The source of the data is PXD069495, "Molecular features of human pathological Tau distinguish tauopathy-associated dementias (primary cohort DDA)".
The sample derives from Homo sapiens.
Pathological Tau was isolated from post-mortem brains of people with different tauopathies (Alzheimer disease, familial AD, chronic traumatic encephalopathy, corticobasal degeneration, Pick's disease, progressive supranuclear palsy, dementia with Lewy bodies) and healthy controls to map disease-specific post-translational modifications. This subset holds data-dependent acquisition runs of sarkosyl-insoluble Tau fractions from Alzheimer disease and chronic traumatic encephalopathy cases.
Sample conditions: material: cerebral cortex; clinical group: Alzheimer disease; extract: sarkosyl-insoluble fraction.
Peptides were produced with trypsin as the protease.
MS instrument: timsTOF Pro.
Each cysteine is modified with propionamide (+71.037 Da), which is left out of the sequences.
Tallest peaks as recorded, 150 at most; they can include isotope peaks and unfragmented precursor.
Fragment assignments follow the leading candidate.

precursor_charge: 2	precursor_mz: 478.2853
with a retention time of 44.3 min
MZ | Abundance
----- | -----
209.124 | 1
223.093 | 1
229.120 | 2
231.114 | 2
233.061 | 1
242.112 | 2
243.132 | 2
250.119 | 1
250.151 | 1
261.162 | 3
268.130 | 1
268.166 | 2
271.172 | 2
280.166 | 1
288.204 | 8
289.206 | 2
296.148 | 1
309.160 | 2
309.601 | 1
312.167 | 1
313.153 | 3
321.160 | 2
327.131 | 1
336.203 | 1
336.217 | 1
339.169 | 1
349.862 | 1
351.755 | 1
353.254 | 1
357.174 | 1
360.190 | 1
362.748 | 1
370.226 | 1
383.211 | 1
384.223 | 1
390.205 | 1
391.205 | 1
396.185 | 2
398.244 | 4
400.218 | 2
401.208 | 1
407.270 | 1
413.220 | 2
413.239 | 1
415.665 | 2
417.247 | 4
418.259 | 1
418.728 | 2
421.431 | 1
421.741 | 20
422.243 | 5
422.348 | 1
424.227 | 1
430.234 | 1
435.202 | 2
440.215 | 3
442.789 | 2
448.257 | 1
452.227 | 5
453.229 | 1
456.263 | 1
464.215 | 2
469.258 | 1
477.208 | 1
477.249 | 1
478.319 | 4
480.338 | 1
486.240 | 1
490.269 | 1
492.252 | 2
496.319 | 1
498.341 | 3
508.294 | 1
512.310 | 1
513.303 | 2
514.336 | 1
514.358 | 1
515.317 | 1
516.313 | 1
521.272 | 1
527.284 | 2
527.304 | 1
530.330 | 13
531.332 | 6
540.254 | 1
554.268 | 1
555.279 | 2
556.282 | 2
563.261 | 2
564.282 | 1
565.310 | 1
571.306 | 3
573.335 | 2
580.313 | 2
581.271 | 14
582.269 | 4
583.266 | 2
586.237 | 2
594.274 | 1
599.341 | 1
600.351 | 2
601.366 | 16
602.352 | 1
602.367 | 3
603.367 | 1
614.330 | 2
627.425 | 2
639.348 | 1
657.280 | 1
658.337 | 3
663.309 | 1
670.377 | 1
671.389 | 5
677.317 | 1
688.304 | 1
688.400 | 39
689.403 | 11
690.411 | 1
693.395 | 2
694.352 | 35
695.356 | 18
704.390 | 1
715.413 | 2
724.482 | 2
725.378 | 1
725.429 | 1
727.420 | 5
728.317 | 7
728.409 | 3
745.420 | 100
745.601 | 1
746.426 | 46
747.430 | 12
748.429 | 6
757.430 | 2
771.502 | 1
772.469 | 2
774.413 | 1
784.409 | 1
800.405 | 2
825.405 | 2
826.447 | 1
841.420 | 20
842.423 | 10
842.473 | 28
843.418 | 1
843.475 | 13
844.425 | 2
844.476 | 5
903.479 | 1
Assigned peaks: y2 288.204 | y3 417.247 | y4 530.330 | y5 601.366 | y6 688.400 | y7 745.420 | y8 842.473 | y8^2+ 421.741 | b3 268.166 | y3-17 400.218 | y4-17 513.303 | int(PGS) 242.112 | int(PGSA) 313.153 | int(PGSALE) 555.279 | y2 isotope 289.206 | y8^2+ isotope 422.243 | y4 isotope 531.332 | y5 isotope 602.367 | y5 2nd isotope 603.367 | y6 isotope 689.403 | y6 2nd isotope 690.411 | y7 isotope 746.426 | y7 2nd isotope 747.430 | y7 3rd isotope 748.429 | y8 isotope 843.475 | y8 2nd isotope 844.476
Proposed sequence: LPGSALELR
Posterior probability: 99%
Monoisotopic mass: 954.5498 Da | Error: +6.5 ppm | Share of listed intensity explained: 54% | Bonds covered: 7 of 8 | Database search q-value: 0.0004 | Source protein: Liprin-alpha-3 (PPFIA3, O75145) | Location: 509-517 | Protein's organism: Homo sapiens | Neutral mass: 954.556 Da